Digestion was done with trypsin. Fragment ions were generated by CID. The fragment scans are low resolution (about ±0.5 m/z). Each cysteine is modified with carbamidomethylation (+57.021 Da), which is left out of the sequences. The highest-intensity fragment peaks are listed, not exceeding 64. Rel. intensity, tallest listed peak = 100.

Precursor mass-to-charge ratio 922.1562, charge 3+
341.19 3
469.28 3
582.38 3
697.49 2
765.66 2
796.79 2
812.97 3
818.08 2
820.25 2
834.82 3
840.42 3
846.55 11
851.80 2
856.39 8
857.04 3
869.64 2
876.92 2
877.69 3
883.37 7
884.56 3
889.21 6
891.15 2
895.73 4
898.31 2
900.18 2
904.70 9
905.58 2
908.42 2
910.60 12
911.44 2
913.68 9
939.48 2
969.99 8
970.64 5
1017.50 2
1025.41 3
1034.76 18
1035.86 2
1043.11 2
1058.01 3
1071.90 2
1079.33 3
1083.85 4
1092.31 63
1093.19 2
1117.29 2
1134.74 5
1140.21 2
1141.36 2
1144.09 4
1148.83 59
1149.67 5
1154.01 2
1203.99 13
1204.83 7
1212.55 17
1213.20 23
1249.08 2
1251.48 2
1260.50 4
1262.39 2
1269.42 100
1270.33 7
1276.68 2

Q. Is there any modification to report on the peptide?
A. Yes, the peptide has a heavy SILAC label on R19 and a heavy SILAC label on K23.

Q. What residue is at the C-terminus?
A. The residue is lysine (K).

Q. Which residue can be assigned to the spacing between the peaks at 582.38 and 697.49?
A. The spacing of 115.11 matches aspartate (D), whose residue mass is 115.03.

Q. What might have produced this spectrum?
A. VQLQLDELNSQLQELEAYR[Label:13C(6)15N(4)]IESK[Label:13C(6)15N(2)] (prob. 99%)

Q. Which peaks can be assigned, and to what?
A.
* 1269.42 = y21++
* 1092.31 = y18++
* 1148.83 = y19++
* 1034.76 = y17++
* 1212.55 = y20++
* 1203.99 = y20-H2O++ or y20-NH3++
* 846.55 = y21+++
* 904.70 = y15-H2O++
* 913.68 = y15++
* 856.39 = y14++
* 969.99 = y16++
* 1058.01 = b18++
* 341.19 = b3
* 582.38 = b5
* 469.28 = b4
* 812.97 = y13++
* 697.49 = b6
* 939.48 = b8

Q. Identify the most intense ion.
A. The identity of the m/z 1269.42 peak is y21++: the last 21 residues (LQLDELNSQLQELEAYRIESK), charge 2+.

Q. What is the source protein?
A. Uncharacterized protein (NWMN_0039, A0A0H3K673), residues 632 to 654.

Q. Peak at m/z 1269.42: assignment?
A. The ion observed at m/z 1269.42 is y21++. It represents the last 21 residues (LQLDELNSQLQELEAYRIESK), charge 2+.